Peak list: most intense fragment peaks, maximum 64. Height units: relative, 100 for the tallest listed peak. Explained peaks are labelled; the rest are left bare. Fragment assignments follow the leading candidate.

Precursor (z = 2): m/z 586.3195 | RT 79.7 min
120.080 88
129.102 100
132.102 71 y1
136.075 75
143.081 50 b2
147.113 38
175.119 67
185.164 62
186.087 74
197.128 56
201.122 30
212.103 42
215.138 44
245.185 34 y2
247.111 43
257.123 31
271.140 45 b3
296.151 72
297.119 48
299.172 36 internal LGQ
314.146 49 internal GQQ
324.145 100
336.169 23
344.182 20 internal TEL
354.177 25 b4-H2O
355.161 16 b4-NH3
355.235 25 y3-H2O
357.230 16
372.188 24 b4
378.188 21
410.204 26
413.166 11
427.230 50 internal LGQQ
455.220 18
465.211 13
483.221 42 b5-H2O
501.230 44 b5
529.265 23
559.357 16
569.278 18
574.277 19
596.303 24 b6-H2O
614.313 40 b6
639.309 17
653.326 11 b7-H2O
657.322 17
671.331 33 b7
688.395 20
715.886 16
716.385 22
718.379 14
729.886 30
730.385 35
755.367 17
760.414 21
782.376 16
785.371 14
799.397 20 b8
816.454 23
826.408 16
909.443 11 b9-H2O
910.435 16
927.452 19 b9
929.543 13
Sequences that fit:
1) AAQTELGQQIL, 0.99
Elemental formula: C50H86N14O18 | Calculated monoisotopic mass: 1170.6245 Da | Bonds covered: 9 of 10 | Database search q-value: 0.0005 | Measured neutral mass: 1170.624 Da | Termini: one end was not made by the enzyme | Order taken from the database: none

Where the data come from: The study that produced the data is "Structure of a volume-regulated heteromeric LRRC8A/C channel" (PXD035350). Species in the dataset: Homo sapiens and Mus musculus. Cleaved with trypsin. Spectrometer: Orbitrap Exploris 480.